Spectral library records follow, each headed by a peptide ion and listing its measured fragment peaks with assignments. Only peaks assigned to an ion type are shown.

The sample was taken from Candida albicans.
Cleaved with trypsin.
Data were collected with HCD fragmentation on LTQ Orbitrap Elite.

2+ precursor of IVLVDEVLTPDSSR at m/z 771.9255
• 102.056 → 90 = imm(E)
• 175.120 → 220 = y1
• 185.166 → 658 = a2
• 213.161 → 999 = b2
• 326.246 → 369 = b3
• 328.191 → 78 = int(LVD)
• 344.146 → 128 = int(VDE)
• 349.186 → 219 = y3
• 457.232 → 154 = int(LVDE)
• 544.237 → 76 = y5-17
• 561.266 → 333 = y5
• 662.314 → 320 = y6
• 775.398 → 410 = y7
• 874.469 → 215 = y8
• 1003.512 → 166 = y9
• 1118.541 → 497 = y10
• 1217.610 → 252 = y11
• 1330.697 → 178 = y12
Estimated confidence: high, 99%

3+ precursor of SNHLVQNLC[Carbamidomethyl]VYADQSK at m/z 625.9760
• 101.072 → 275 = imm(Q)
• 110.072 → 779 = imm(H)
• 129.103 → 862 = y1-18
• 130.087 → 333 = y1-17
• 133.044 → 305 = imm(C(cam))
• 136.077 → 999 = imm(Y)
• 147.114 → 770 = y1
• 234.147 → 148 = y2
• 339.141 → 157 = b3
• 452.228 → 232 = b4
• 477.230 → 136 = y4
• 548.274 → 208 = y5
• 551.297 → 228 = b5
• 679.358 → 141 = b6
• 711.336 → 429 = y6
• 793.400 → 185 = b7
• 810.411 → 238 = y7
• 970.435 → 237 = y8
Estimated confidence: high, 99%

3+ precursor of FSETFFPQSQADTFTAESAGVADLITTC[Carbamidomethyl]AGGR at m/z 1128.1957
• 101.072 → 170 = imm(Q)
• 120.082 → 970 = imm(F)
• 175.120 → 210 = y1
• 216.098 → 156 = int(QS)
• 226.120 → 187 = int(PQ)
• 228.135 → 124 = int(AGV)
• 249.124 → 183 = int(TF)
• 289.163 → 278 = y3
• 360.200 → 184 = y4
• 447.190 → 263 = b4-18
• 465.199 → 128 = b4
• 512.251 → 125 = int(PQSQA)
• 520.235 → 325 = y5
• 594.259 → 421 = b5-18
• 612.268 → 182 = b5
• 621.282 → 477 = y6
• 627.274 → 310 = int(PQSQAD)
• 722.331 → 887 = y7
• 741.321 → 237 = b6-18
• 759.338 → 239 = b6
• 835.413 → 594 = y8
• 948.495 → 406 = y9
• 1063.531 → 617 = y10
• 1134.561 → 999 = y11
• 1233.637 → 134 = y12
• 1290.655 → 665 = y13
• 1361.678 → 204 = y14
• 1448.707 → 149 = y15
Estimated confidence: high, 99%

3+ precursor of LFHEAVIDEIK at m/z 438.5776
• 102.056 → 246 = imm(E)
• 110.072 → 564 = imm(H)
• 120.082 → 999 = imm(F)
• 129.103 → 521 = y1-18
• 130.087 → 377 = y1-17
• 143.119 → 224 = int(AV-28)
• 147.114 → 668 = y1
• 171.114 → 121 = int(AV)
• 201.125 → 114 = int(ID-28)
• 217.083 → 87 = int(DE-28)
• 229.119 → 163 = int(ID)
• 233.166 → 89 = a2
• 245.078 → 283 = int(DE)
• 257.141 → 75 = int(FH-28)
• 260.198 → 362 = y2
• 267.110 → 144 = int(HE)
• 285.136 → 251 = int(FH)
• 320.137 → 103 = int(HEA-18)
• 338.148 → 101 = int(HEA)
• 358.163 → 237 = int(IDE)
• 371.231 → 115 = y3-18
• 389.242 → 89 = y3
• 398.221 → 190 = b3
• 414.178 → 122 = int(FHE)
• 485.219 → 113 = int(FHEA)
• 504.269 → 370 = y4
• 527.266 → 213 = b4
• 570.307 → 67 = a5
• 598.302 → 317 = b5
• 617.354 → 216 = y5
• 697.371 → 108 = b6
Estimated confidence: high, 99%